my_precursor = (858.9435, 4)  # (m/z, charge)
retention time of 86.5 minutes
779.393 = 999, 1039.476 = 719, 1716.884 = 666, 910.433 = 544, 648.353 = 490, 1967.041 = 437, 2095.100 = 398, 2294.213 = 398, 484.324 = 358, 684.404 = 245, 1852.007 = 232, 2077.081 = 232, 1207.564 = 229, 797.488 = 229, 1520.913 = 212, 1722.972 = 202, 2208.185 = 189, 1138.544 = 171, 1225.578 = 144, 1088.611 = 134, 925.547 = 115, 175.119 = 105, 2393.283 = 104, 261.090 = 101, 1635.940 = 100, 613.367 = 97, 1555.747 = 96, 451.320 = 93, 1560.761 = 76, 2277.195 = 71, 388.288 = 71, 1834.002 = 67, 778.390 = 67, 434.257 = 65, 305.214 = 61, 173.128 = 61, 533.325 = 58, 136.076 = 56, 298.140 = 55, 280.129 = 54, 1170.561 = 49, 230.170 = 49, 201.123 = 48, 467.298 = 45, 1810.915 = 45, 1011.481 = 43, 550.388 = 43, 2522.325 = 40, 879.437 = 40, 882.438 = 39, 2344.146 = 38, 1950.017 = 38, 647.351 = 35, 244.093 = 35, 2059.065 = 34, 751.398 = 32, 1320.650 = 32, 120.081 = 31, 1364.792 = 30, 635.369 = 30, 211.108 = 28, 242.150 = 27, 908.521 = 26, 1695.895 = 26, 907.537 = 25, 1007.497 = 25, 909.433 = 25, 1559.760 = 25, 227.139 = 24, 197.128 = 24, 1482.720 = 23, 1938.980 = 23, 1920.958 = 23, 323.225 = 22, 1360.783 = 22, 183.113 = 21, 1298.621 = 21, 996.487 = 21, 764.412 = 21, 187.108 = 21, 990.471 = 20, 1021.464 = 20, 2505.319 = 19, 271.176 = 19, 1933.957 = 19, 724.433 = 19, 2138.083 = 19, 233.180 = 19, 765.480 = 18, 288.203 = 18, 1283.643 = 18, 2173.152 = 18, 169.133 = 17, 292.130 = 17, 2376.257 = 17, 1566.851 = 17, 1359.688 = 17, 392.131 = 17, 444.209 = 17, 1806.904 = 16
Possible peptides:
- (+304.21)-EVDMMEVSLQDESDK(+304.21)YQLAEPVIR [99%]
Modified residues: a TMTpro tag on the N-terminus and a TMTpro tag on K15
Chemical formula: C136[13C]14H244N32[15N]4O50S2
Calculated monoisotopic mass: 3431.7450 Da
Share of listed intensity explained: 82%
Cleavages seen: 22 of 23
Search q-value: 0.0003
Protein match: Ankyrin 3 (Ank3, A0ABK0M8U1)
Protein positions: 3218-3241
Organism: Rattus norvegicus
Observed mass: 3431.745 Da
Fragment annotation:
mz,ion
175.119,y(1)
288.203,y(2)
484.324,y(4)
613.367,y(5)
684.404,y(6)
797.488,y(7)
925.547,y(8)
1088.611,y(9)
1520.913,y(10)
1635.940,y(11)
1722.972,y(12)
1852.007,y(13)
1967.041,y(14)
2095.100,y(15)
2208.185,y(16)
434.257,b(1)
533.325,b(2)
648.353,b(3)
779.393,b(4)
910.433,b(5)
1039.476,b(6)
1138.544,b(7)
1225.578,b(8)
271.176,y(2)-NH3
467.298,y(4)-NH3
907.537,y(8)-H2O
908.521,y(8)-NH3
1834.002,y(13)-H2O
1950.017,y(14)-NH3
2077.081,y(15)-H2O
2277.195,y(17)-H2O
2376.257,y(18)-H2O
2505.319,y(19)-H2O
1021.464,b(6)-H2O
1207.564,b(8)-H2O
1320.650,b(9)-H2O
751.398,a(4)
882.438,a(5)
1011.481,a(6)
1716.884,precursor^2
169.133,int. PV-CO
173.128,int. SL-CO
183.113,int. SL-H2O
187.108,int. VS
197.128,int. PV
201.123,int. SL
242.150,int. LQ
244.093,int. QD
261.090,int. ME
280.129,int. AEP-H2O
292.130,int. YQ
298.140,int. AEP
392.131,int. MME
444.209,int. SLQD
635.369,int. SDK(+304.21)
724.433,int. K(+304.21)YQ
764.412,int. ESDK(+304.21)
136.076,Y immonium
305.214,whole tag

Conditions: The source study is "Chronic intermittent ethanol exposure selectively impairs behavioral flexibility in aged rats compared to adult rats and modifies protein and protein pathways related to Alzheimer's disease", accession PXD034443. The sample was obtained from Rattus norvegicus. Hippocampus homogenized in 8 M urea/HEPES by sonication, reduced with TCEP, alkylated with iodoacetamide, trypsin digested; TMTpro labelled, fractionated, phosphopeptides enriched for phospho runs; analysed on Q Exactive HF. Conditions of this sample: material: hippocampus; time: young adult (8 weeks old at start); tmt mix: ethanol gavage and water gavage rats; fraction: 15. Proteins were digested with trypsin. Measurements were performed with Q Exactive HF as the instrument.